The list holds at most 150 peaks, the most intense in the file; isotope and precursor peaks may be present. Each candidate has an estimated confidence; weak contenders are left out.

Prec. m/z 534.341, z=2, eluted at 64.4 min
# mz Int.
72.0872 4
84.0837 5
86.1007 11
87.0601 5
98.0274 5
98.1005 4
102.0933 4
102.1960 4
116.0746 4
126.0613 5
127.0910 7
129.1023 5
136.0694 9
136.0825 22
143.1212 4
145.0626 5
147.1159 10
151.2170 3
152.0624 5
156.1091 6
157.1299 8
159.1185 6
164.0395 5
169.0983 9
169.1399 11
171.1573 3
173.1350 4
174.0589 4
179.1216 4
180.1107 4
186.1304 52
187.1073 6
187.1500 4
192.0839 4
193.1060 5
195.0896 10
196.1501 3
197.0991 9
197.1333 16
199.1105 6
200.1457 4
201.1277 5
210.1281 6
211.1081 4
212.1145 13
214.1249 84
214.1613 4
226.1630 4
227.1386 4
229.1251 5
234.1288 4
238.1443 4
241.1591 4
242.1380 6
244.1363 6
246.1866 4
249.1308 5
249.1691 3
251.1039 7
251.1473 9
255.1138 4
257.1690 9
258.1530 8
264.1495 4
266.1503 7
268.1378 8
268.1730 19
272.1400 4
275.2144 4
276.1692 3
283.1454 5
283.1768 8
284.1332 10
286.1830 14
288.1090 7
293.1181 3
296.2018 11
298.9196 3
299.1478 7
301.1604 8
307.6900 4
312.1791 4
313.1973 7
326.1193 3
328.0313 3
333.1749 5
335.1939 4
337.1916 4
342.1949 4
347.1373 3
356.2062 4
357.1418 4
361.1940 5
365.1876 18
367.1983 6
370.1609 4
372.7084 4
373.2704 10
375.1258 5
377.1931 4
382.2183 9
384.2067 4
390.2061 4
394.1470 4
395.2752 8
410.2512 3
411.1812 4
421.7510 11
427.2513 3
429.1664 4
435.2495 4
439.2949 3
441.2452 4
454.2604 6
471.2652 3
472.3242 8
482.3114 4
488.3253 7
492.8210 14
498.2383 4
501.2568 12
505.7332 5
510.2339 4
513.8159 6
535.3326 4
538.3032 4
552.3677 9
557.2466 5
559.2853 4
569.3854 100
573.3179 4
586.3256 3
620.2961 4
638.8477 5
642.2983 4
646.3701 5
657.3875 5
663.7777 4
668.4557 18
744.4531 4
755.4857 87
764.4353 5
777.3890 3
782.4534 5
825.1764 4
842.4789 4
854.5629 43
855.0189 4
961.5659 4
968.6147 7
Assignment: VNVSVPVVVR
Match confidence: confident
Formula: C48H86N14O13
Calculated mass: 1066.6499 Da
Matched intensity: 46%
Cleavages seen: 7 of 9
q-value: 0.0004
What each peak is: y_5 (569.3854), y_7 (755.4857), b_2 (214.1249), a_2 (186.1304), y_8 (854.5629), int VSV-H2O (268.1730), y_6 (668.4557), int VP (197.1333), int VSV (286.1830), int VP-CO (169.1399), int VPV (296.2018), y_3 (373.2704), b_2-NH3 (197.0991), y_5-NH3 (552.3677), int VS-H2O (169.0983), y_2-NH3 (257.1690), b_4-H2O (382.2183), y_4 (472.3242), int NVS (301.1604), int VPVV (395.2752), b_3 (313.1973), y_9 (968.6147), int VS-CO (159.1185), int VS (187.1073), int NVS-H2O (283.1454)

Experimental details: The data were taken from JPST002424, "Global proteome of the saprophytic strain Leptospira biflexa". The study catalogues the global proteome of the saprophytic spirochete Leptospira biflexa serovar Patoc strain Patoc 1 (Paris). It compares the proteome with that of pathogenic Leptospira interrogans by orthology analysis. The runs are gel sections of SDS-PAGE lanes of L. biflexa protein samples. Experimental condition: organism: Leptospira biflexa; strain: serovar Patoc strain Patoc 1 (Paris); fraction: gel section 9. The protein sample was treated with trypsin for digestion. Instrument for these spectra: Q Exactive.